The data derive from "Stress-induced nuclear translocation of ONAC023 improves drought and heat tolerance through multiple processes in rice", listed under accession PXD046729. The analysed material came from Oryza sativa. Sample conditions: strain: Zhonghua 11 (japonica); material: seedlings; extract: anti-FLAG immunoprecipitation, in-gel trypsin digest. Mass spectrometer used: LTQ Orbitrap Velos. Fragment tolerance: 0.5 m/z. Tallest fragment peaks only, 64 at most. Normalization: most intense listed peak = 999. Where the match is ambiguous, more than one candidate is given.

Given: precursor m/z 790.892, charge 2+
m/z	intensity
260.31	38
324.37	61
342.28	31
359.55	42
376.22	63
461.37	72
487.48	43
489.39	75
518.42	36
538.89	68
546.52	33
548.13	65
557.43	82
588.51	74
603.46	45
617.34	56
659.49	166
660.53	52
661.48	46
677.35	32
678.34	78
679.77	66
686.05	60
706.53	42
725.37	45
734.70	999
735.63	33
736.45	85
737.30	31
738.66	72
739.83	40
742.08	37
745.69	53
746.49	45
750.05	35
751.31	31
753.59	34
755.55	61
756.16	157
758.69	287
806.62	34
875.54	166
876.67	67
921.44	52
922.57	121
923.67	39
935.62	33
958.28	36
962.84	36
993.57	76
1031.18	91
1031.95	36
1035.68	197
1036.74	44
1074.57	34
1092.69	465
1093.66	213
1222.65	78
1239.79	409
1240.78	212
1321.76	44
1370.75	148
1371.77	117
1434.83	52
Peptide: LPMFGC(+57.02)TDATQVLK (confidence 99%)
Mods: carbamidomethylation on C6 | Molecular formula: C69H113N17O21S2 | Bond coverage: 11 of 13 | Measured neutral mass: 1579.769 Da
Fragment ions:
260.31 → y2
324.37 → b3-18
342.28 → b3
461.37 → a4
487.48 → y4
489.39 → b4
546.52 → b5
588.51 → y5
659.49 → y6
660.53 → y6 M+1
678.34 → a6
686.05 → y12^2
706.53 → b6
734.70 → y13^2
875.54 → y8
876.67 → y8 M+1
922.57 → b8
923.67 → b8 M+1
993.57 → b9
1035.68 → y9
1036.74 → y9 M+1
1074.57 → y10-18
1092.69 → y10
1093.66 → y10 M+1
1239.79 → y11
1240.78 → y11 M+1
1321.76 → b12
1370.75 → y12
1371.77 → y12 M+1
1434.83 → b13